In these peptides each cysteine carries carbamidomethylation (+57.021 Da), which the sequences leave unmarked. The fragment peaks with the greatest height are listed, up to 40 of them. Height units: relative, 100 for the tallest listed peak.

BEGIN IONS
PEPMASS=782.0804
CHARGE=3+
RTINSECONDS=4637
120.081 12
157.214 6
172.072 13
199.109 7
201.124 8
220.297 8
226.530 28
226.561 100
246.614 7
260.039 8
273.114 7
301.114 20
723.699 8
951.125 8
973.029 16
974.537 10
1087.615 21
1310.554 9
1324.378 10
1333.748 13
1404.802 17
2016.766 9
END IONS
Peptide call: GNEVAQNNLAFVLDQDKSILR, probability 90%
Modified residues: none; Chemical formula: C101H166N30O34; Error: +0.5 ppm; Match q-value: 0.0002; From protein: HCP-like protein (FOMPIDRAFT_1143800, S8EC46); Location: 603-623; Measured neutral mass: 2343.219 Da; Order not fixed by the main ion series: G1-N2, A5-L9, F11-V12, D14-R21
Annotated peaks: 120.081 = Imm-F, 172.072 = b2, 273.114 = a3, 301.114 = b3, 973.029 = y17^2+, 974.537 = y8, 1087.615 = y9, 1333.748 = y11, 1404.802 = y12

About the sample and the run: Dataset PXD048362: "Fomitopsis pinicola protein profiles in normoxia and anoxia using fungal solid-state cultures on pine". Sample from Fomitopsis pinicola. Digestion enzyme: trypsin. The peptides were measured on Orbitrap Exploris 480.